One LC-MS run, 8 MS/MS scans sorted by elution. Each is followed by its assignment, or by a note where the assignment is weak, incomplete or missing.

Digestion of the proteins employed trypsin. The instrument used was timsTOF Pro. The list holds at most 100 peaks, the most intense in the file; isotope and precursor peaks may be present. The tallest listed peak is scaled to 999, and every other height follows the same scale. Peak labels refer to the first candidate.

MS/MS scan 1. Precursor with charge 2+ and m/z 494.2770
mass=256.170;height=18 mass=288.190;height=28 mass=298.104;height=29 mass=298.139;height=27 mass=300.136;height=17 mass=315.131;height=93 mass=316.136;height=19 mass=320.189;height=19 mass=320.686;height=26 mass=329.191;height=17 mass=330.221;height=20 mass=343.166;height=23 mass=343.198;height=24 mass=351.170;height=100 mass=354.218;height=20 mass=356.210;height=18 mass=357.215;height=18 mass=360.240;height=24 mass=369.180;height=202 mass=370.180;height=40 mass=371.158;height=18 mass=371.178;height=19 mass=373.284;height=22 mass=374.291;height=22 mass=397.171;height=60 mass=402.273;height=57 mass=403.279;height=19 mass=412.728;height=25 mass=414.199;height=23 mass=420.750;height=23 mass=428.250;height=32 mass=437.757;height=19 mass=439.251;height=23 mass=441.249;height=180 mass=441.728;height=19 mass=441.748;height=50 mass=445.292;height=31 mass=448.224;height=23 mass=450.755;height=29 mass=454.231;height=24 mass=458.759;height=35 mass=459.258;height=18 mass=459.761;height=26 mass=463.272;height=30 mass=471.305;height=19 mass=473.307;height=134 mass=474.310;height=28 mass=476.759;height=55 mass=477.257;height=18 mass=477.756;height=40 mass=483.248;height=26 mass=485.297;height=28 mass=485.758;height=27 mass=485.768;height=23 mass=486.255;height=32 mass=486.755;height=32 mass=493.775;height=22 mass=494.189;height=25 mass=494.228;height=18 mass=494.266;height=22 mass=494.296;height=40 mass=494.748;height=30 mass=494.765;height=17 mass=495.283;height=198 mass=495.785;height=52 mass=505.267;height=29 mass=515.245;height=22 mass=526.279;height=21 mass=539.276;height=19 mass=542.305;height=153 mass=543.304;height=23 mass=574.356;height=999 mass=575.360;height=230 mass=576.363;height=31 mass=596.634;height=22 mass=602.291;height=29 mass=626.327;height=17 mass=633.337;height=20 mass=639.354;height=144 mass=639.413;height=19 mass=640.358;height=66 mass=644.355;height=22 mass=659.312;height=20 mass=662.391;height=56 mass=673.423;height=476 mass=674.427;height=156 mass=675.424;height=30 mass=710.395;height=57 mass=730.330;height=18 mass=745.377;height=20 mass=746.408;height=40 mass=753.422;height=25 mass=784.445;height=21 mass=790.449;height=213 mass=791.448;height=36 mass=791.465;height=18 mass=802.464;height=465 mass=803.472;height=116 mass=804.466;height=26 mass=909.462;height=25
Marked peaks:
574.356 → y6
673.423 → y7
802.464 → y8
575.360 → y6+i
674.427 → y7+i
473.307 → y5
803.472 → y8+i
315.131 → b3
402.273 → y4
576.363 → y6+2i
474.310 → y5+i
343.198 → internal VTAA
485.768 → precursor-NH3^2
414.199 → b4
515.245 → b5
784.445 → y8-H2O
316.136 → b3+i
403.279 → y4+i
357.215 → internal TAAI
Ranked matches:
1) [Carbamidomethyl]-AGEVTAAIAK [0.40]
2) anything else [0.60]
Measured neutral mass: 986.539 Da

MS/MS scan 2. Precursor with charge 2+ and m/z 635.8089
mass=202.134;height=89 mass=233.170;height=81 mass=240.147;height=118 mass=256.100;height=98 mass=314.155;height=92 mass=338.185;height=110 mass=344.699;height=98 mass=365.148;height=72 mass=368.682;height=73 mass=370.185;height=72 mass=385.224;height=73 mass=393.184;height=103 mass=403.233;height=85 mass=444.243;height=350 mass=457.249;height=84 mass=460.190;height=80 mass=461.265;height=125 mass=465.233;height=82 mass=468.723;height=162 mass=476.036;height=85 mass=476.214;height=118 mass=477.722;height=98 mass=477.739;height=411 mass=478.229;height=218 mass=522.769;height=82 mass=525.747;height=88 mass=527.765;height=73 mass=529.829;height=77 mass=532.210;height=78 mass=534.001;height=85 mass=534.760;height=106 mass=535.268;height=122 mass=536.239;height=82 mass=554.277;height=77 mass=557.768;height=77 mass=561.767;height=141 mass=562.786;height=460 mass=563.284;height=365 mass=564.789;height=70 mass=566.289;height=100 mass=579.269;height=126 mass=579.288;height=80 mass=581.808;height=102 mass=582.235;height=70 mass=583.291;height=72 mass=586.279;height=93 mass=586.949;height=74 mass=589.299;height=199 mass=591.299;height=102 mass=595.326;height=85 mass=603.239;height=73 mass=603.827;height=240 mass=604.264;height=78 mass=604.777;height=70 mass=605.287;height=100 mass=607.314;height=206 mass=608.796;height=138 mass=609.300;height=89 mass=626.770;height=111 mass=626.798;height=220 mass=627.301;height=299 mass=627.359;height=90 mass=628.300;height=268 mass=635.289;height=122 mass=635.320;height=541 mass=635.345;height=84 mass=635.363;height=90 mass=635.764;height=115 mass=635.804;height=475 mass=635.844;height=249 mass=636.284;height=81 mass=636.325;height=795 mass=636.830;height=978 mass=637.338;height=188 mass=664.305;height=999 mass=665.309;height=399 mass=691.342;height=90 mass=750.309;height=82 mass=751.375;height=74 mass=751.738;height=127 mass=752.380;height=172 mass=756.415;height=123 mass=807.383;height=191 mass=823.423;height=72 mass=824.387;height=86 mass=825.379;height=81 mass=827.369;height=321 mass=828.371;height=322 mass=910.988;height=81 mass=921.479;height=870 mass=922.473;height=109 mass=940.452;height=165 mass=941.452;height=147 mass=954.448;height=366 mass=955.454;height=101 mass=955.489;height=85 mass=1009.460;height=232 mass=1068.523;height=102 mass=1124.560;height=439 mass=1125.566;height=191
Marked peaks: none made
Ranked matches: unidentified
Measured neutral mass: 1269.603 Da

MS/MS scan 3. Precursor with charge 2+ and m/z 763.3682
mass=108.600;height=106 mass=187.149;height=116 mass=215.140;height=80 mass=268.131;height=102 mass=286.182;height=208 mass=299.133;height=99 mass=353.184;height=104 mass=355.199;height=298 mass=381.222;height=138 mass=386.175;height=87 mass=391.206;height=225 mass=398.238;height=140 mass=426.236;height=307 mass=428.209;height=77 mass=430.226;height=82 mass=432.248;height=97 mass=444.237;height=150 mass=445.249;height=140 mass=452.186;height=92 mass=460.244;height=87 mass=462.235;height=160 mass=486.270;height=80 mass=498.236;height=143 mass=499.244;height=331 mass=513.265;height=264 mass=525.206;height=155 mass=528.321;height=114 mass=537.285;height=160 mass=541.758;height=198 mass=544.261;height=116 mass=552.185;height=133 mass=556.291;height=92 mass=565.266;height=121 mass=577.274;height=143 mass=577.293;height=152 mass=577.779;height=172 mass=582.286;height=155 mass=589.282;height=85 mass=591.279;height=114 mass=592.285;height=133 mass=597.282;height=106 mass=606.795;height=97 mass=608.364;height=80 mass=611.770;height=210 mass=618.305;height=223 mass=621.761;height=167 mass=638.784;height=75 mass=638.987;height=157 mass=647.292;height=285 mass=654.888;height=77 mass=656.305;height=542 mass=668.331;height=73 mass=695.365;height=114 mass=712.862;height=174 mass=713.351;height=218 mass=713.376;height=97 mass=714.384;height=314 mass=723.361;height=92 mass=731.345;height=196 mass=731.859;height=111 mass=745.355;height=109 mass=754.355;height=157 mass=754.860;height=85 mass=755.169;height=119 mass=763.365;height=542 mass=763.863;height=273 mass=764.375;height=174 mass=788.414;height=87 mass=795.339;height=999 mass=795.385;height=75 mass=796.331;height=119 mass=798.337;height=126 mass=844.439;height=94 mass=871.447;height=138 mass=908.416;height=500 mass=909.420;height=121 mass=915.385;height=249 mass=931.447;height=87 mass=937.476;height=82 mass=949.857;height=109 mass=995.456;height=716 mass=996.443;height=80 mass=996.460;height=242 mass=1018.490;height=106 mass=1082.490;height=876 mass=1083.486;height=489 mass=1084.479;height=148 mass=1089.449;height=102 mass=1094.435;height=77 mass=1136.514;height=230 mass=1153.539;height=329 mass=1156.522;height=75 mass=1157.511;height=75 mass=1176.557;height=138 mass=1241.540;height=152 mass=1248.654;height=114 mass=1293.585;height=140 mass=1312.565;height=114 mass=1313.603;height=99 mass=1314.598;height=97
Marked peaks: none made
Ranked matches: not identified
Measured neutral mass: 1524.722 Da

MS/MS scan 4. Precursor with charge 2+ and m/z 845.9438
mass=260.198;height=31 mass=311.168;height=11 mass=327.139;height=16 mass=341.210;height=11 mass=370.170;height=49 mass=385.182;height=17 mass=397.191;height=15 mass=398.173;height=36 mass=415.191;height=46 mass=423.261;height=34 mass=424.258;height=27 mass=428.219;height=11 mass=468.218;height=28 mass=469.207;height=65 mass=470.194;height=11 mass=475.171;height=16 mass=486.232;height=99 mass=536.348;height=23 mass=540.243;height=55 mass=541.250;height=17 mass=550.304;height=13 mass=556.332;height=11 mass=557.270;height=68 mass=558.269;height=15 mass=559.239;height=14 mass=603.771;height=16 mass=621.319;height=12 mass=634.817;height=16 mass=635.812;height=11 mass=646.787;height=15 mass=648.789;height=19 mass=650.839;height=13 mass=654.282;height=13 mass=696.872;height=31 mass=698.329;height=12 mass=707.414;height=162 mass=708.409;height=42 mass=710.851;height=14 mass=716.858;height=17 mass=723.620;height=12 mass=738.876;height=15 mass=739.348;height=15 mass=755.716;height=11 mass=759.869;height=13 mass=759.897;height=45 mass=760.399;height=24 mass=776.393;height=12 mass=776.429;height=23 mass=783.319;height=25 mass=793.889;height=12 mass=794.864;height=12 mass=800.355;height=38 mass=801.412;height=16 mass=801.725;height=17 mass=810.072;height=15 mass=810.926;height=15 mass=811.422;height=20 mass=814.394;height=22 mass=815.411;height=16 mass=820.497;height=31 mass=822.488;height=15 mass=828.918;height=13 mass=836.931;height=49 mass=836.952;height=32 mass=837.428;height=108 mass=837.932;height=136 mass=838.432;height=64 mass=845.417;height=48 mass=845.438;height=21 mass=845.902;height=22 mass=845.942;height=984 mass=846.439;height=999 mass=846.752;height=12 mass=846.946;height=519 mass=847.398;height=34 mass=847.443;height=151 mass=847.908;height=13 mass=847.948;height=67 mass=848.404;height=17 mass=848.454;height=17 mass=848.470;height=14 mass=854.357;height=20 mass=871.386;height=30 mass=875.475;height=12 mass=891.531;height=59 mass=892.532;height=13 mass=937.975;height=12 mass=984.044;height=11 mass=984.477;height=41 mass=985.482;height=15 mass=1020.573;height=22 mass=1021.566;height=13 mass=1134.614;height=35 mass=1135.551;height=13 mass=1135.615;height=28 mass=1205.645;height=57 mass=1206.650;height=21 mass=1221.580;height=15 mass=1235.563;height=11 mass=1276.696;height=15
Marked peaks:
846.439 → precursor^2+i
845.942 → precursor^2
846.946 → precursor^2+2i
707.414 → y6
847.443 → precursor^2+3i
837.932 → precursor-NH3^2+i
837.428 → precursor-NH3^2
486.232 → b6
557.270 → b7
469.207 → b6-NH3
838.432 → precursor-NH3^2+2i
891.531 → y8
1205.645 → y11
540.243 → b7-NH3
836.931 → precursor-H2O^2
415.191 → b5
759.897 → y15^2
984.477 → b11
800.355 → b9
398.173 → b5-NH3
1134.614 → y10
423.261 → y3
820.497 → y7
260.198 → y2
871.386 → b10
1135.615 → y10+i
468.218 → b6-H2O
783.319 → b9-NH3
760.399 → y15^2+i
536.348 → y4
1206.650 → y11+i
854.357 → b10-NH3
541.250 → b7-NH3+i
801.412 → y16-H2O^2
985.482 → b11+i
558.269 → b7+i
1276.696 → y12
892.532 → y8+i
Ranked matches:
1) ATGANAAGE[Carbamidomethyl]ALGNLYIK [0.45]
2) anything else [0.55]
Measured neutral mass: 1689.873 Da

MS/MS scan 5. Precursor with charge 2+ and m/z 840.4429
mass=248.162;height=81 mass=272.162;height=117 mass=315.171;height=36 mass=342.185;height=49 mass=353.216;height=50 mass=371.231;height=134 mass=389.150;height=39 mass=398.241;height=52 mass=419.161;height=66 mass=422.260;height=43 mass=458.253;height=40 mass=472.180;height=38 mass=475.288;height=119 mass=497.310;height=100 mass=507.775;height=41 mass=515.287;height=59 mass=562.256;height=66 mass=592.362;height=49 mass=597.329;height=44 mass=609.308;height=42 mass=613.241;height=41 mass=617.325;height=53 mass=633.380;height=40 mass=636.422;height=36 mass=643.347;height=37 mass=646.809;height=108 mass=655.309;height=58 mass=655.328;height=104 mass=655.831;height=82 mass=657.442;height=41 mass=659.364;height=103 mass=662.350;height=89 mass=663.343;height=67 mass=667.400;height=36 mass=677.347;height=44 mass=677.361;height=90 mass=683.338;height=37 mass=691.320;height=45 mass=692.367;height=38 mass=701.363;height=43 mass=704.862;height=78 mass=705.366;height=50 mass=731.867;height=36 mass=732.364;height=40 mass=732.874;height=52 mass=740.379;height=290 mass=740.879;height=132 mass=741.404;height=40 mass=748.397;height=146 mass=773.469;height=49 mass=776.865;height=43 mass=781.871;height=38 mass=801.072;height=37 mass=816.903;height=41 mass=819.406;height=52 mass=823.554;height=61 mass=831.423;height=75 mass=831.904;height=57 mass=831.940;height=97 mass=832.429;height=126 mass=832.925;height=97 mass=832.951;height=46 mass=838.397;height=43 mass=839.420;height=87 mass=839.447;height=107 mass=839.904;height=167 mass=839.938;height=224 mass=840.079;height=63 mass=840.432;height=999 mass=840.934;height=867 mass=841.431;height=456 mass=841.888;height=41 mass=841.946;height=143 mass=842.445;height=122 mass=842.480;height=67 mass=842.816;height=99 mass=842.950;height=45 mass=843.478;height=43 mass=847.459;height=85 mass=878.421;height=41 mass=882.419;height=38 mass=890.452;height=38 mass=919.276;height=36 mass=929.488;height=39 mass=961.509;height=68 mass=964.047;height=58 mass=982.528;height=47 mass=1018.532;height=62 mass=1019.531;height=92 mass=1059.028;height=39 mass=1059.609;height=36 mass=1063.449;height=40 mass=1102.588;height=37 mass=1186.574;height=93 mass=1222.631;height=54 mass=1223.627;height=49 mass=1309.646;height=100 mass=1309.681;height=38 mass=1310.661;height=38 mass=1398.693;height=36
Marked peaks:
740.379 → y15^2
748.397 → y7
371.231 → b4
740.879 → y15^2+i
475.288 → y5
272.162 → b3
646.809 → y13-NH3^2
655.328 → y13^2
659.364 → y6-H2O
1309.646 → y13
831.940 → precursor-NH3^2
677.361 → y6
662.350 → b7
847.459 → y8
655.831 → y13^2+i
248.162 → y2
704.862 → y14^2
831.423 → precursor-H2O^2
961.509 → y9
1018.532 → y10
515.287 → b6
1222.631 → y12
353.216 → b4-H2O
705.366 → y14^2+i
1223.627 → y12+i
701.363 → b8-H2O
458.253 → b5
732.364 → y15-NH3^2+i
731.867 → y15-NH3^2
Ranked matches:
1) TVAVSGFGNVAW[Oxidation]GAVTK [0.75]
2) anything else [0.25]
Measured neutral mass: 1678.871 Da

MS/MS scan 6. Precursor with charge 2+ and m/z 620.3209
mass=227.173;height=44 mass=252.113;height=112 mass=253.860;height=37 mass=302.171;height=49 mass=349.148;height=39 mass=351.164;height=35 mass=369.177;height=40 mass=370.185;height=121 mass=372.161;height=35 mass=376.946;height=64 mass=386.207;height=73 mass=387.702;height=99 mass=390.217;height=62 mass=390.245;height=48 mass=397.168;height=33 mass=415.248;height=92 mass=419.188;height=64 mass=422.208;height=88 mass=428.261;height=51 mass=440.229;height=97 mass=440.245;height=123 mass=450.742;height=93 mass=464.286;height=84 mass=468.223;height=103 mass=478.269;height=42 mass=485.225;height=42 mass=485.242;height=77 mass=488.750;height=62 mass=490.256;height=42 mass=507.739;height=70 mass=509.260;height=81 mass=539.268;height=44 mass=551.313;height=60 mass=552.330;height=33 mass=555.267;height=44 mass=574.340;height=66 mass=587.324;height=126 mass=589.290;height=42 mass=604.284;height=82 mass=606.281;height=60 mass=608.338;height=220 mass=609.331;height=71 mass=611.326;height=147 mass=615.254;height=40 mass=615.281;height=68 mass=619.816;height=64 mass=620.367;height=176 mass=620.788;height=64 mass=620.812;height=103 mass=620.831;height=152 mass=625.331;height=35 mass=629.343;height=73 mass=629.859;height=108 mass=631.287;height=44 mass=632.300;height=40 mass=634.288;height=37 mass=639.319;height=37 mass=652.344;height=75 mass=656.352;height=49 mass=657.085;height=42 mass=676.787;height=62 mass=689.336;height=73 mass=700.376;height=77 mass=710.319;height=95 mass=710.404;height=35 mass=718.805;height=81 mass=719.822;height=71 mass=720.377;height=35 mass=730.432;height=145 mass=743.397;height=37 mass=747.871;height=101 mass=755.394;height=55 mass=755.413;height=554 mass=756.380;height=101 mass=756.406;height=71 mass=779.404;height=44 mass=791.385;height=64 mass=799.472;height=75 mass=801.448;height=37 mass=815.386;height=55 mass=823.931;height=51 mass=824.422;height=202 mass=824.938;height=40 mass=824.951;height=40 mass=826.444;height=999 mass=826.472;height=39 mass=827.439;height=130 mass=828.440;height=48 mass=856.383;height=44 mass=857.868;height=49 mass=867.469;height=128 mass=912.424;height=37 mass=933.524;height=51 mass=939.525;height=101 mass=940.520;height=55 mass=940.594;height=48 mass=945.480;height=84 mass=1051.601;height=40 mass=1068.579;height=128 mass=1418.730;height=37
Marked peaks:
826.444 → y8
755.413 → y7
608.338 → y6
611.326 → precursor-H2O^2
1068.579 → y10
939.525 → y9
464.286 → y4
485.242 → b5
689.336 → b7
615.281 → b6-NH3
551.313 → y5
940.520 → y9+i
632.300 → b6
349.148 → internal GSFG
397.168 → b4-NH3
Ranked matches:
1) GNQ[Deamidated]LAFGSFGIK [0.90]
2) GN[Deamidated]QLAFGSFGIK [0.10]
Calculated mass: 1238.6295 Da
Precursor mass error: -1.8 ppm
Bond coverage: 7 of 11
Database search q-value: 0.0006
Measured neutral mass: 1238.627 Da

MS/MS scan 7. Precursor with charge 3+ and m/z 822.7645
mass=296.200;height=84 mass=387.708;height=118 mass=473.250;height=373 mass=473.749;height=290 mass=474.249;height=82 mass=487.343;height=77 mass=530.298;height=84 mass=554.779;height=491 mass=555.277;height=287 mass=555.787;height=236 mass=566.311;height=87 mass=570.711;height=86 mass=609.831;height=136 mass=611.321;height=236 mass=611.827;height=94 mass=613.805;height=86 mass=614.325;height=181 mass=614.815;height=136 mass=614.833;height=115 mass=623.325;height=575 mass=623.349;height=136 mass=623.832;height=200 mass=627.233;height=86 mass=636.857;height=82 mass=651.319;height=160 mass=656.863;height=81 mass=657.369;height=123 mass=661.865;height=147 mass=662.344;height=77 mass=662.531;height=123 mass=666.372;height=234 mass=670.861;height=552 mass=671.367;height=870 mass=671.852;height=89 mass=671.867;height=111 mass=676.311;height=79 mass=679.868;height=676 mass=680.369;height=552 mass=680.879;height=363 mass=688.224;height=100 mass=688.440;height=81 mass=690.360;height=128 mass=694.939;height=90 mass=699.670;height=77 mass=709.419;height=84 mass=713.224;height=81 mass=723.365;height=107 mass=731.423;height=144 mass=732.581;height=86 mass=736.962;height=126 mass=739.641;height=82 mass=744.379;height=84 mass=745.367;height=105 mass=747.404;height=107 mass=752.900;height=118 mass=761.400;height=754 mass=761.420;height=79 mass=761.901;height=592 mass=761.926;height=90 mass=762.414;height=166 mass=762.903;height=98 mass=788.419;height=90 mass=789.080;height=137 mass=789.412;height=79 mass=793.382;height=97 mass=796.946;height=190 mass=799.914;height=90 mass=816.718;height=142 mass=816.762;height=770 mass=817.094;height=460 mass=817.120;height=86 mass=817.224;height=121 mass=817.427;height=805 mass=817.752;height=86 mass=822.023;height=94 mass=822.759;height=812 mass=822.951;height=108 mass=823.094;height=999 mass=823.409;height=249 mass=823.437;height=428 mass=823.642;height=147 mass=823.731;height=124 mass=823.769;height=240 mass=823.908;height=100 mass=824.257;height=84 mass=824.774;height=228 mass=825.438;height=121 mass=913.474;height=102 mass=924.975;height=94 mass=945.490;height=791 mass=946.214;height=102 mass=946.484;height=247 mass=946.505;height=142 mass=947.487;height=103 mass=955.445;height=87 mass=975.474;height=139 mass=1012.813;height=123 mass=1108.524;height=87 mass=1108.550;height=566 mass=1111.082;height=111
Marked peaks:
823.094 → precursor^3+i
671.367 → b13-NH3^2
822.759 → precursor^3
817.427 → precursor-H2O^3+2i
945.490 → y9
816.762 → precursor-H2O^3
761.400 → b14^2
679.868 → b13^2
761.901 → b14^2+i
623.325 → b12^2
1108.550 → y10
670.861 → b13-H2O^2
680.369 → b13^2+i
554.779 → y10^2
817.094 → precursor-H2O^3+i
473.250 → y9^2
473.749 → y9^2+i
555.277 → y10^2+i
611.321 → y11^2
623.832 → b12^2+i
614.325 → b12-H2O^2
614.815 → b12-NH3^2
623.349 → b6-H2O
690.360 → y13^2
752.900 → b14-NH3^2
671.867 → b13-NH3^2+i
913.474 → y17^2
611.827 → y11^2+i
788.419 → b7
474.249 → y9^2+2i
Ranked matches:
1) KLNGIDFLGQ[Deamidated]GTIYPDIVESGTK [0.30]
2) KLN[Deamidated]GIDFLGQGTIYPDIVESGTK [0.15]
3) anything else [0.55]
Measured neutral mass: 2465.272 Da

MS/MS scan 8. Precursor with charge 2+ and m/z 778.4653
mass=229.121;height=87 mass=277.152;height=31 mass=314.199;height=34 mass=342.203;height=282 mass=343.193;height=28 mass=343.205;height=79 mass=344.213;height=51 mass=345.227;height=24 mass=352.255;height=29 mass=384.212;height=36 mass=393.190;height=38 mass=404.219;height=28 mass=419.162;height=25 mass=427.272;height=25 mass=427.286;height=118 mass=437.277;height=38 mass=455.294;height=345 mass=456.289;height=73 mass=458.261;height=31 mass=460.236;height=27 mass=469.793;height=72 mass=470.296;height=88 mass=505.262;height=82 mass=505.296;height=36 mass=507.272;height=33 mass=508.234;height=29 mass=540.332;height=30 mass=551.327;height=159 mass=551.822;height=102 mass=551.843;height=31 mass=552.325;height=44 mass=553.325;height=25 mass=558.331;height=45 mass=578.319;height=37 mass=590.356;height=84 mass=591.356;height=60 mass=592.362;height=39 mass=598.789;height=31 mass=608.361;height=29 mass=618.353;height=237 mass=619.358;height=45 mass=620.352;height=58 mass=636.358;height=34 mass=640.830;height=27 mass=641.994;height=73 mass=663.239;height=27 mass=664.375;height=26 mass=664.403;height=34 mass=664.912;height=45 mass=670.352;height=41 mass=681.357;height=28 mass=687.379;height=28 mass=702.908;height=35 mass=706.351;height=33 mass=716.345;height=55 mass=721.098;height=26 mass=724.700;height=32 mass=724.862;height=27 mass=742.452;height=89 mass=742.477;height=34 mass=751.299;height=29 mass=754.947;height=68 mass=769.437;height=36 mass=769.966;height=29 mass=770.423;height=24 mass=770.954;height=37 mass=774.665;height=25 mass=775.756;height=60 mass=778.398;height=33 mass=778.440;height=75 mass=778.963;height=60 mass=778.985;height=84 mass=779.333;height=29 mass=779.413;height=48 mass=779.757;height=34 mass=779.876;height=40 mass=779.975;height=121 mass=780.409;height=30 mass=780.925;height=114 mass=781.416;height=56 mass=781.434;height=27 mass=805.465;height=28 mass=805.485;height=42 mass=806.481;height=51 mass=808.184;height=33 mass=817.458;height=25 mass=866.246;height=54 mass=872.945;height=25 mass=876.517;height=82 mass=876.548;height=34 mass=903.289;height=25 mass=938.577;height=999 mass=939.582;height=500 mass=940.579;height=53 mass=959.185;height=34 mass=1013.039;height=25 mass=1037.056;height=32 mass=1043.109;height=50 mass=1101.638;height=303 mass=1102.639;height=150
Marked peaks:
938.577 → y9
939.582 → y9+i
455.294 → b4
1101.638 → y10
342.203 → b3
618.353 → b5
551.327 → y10^2
1102.639 → y10+i
742.452 → y7
229.121 → b2
590.356 → a5
343.205 → b3+i
469.793 → y9^2
591.356 → a5+i
940.579 → y9+2i
558.331 → y5
619.358 → b5+i
592.362 → a5+2i
437.277 → b4-H2O
664.403 → y12^2
769.966 → precursor-NH3^2
427.272 → y4-NH3
345.227 → y3
Ranked matches:
1) VELIYPVALNVGLR [0.99]
Calculated mass: 1554.9134 Da
Precursor mass error: +1.7 ppm
Bond coverage: 7 of 13
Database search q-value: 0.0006
Measured neutral mass: 1554.916 Da